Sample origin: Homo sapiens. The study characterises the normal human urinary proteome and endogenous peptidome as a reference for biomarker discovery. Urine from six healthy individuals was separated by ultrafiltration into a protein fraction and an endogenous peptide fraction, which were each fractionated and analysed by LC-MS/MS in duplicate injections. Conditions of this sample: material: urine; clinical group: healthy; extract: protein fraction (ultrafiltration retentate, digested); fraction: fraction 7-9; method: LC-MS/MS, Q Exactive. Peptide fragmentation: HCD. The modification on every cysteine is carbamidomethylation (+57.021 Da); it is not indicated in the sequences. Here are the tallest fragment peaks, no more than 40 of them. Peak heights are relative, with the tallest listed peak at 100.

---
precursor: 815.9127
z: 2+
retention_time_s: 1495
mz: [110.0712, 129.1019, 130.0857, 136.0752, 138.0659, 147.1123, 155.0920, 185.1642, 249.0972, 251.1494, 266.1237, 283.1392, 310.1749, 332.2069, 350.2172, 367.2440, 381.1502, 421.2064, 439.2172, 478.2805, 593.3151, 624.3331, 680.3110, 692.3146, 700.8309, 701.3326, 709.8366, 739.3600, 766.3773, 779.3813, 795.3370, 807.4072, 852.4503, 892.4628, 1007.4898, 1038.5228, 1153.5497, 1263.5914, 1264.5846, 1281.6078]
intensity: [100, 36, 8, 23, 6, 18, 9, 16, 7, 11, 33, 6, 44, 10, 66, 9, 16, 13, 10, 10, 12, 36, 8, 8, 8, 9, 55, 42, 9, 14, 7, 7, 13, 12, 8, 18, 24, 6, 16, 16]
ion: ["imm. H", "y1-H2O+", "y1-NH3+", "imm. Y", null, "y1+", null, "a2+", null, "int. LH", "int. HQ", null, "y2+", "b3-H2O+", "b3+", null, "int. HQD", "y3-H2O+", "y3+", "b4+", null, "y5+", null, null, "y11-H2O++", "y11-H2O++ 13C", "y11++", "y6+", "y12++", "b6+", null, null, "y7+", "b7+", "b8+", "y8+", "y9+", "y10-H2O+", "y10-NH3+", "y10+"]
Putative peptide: VLHQDWLN[+0.9840]GKEYK
P(correct): 99%
Alternative assignments: -
PTMs: deamidation on N8 | Bonds covered: 11 of 12 | Residues whose order the peaks leave open: G9-K10